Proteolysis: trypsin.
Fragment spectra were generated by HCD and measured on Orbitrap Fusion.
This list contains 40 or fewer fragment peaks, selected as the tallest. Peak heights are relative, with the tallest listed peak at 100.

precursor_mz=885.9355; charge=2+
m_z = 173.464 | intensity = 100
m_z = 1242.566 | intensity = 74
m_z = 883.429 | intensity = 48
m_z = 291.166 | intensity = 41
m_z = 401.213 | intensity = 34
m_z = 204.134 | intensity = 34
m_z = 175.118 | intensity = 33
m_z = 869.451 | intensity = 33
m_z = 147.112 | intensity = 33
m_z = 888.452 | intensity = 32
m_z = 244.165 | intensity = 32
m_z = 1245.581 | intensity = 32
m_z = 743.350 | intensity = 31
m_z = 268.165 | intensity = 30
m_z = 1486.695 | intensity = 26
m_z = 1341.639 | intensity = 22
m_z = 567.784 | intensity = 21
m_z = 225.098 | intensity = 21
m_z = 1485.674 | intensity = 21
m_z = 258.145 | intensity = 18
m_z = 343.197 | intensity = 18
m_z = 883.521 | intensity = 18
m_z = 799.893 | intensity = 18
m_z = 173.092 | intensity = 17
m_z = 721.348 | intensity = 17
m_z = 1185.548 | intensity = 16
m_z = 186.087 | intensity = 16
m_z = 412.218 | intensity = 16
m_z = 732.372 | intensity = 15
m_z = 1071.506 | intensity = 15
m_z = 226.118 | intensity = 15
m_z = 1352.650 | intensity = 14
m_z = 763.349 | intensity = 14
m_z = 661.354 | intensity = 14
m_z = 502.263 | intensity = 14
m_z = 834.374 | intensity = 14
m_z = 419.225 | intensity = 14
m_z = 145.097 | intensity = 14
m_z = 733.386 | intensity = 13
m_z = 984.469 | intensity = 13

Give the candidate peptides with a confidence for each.
1. ATIGSVGNSDHALQ(deam)QSGK, 98%

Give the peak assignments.
147.112 y1, 204.134 y2, 291.166 y3, 419.225 y4, 661.354 y6, 869.451 y8, 984.469 y9, 1071.506 y10, 1185.548 y11, 1242.566 y12, 1341.639 y13, 743.350 y15(2+), 799.893 y16(2+), 173.092 b2, 343.197 b4, 1352.650 b14, 401.213 y4-H2O, 268.165 b3-H2O, 412.218 b5-H2O, 145.097 a2, 258.145 int(IGS)

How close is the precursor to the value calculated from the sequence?
Computed m/z 885.9345, giving +1.2 ppm error.

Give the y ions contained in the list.
y1, y2, y3, y4, y6, y8, y9, y10, y11, y12, y13, y15 and y16.

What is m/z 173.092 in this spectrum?
The peak at m/z 173.092 is assigned to b2, which represents the first 2 residues (AT), charge 1+.